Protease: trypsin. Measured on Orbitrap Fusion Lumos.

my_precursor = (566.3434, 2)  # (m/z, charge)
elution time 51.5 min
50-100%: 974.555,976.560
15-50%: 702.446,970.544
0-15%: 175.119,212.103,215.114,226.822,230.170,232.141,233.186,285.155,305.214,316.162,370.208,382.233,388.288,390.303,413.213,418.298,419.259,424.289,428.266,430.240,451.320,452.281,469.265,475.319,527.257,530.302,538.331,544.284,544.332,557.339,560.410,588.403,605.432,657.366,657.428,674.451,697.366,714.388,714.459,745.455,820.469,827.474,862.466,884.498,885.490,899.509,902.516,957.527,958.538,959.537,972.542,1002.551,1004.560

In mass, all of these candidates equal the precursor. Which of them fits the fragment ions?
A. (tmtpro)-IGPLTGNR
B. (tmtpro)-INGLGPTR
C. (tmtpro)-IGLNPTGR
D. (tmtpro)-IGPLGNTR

Answer: C, (tmtpro)-IGLNPTGR. Per candidate, the matched b and y ions number 5 for A, 5 for B, 10 for C and 5 for D.

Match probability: 0.99
Explained peaks: y1 175.119, y2-NH3 215.114, y2 232.141, internal-GLN 285.155, tag ion 305.214, y3-NH3 316.162, a1 390.303, y4-NH3 413.213, b1 418.298, y4 430.240, b2 475.319, y5-NH3 527.257, y5 544.284, precursor-H2O²⁺ 557.339, a3 560.410, b3 588.403, y6 657.366, a4 674.451, y7-NH3 697.366, b4 702.446, y7 714.388